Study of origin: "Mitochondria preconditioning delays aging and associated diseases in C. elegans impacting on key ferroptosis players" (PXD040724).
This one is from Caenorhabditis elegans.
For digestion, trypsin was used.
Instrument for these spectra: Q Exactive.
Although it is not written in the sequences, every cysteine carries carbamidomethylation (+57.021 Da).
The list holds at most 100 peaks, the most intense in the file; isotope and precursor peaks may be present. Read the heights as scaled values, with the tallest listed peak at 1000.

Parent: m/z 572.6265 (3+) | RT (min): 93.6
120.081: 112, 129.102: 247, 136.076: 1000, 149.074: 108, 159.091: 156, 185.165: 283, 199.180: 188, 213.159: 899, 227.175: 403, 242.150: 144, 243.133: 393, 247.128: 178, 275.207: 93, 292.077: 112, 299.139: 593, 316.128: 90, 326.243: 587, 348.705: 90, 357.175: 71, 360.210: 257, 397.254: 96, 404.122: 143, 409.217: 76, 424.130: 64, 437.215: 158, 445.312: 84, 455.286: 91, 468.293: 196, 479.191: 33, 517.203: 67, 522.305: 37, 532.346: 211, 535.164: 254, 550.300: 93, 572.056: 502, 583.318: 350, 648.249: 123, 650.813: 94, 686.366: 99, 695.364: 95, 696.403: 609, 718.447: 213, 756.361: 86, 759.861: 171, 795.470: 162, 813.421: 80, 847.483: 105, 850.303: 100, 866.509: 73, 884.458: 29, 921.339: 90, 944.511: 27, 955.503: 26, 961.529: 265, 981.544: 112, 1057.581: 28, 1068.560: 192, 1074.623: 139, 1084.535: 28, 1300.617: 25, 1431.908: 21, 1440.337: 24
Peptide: YYEWLNESVSGIKK
Match probability: 0.99
PTMs: none | Monoisotopic mass: 1714.8566 Da | Mass error: +0.6 ppm | Matched intensity: 30% | Cleavages seen: 8 of 13 | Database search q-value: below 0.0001 | From protein: Ribosome-binding protein 1 (tcc-1, Q9GRZ9) | Residues: 581-594 | Neutral mass: 1714.858 Da | Order not fixed by the main ion series: E3-W4, S8-V9, G11-I12
Fragment matches: imm(Y) (136.076); a2 (299.139); y9 (961.529); y1-H2O (129.102); y7 (718.447); y5 (532.346); imm(W) (159.091); y10 (1074.623); y8 (847.483); y12-H2O++ (686.366); y12++ (695.364); y2 (275.207); y4 (445.312); int. LNE (357.175); int. YEW (479.191); y10-NH3 (1057.581); y9-NH3 (944.511)
Probably co-isolated: MCDQISDAVLDAHLK/3 at m/z 572.61, with b2 (292.077); y3 (397.254); y4 (468.293); b4 (535.164); y5 (583.318); b5 (648.249); y6 (696.403); y7 (795.470); b7 (850.303); y8 (866.509); b8 (921.339); y10 (1068.560)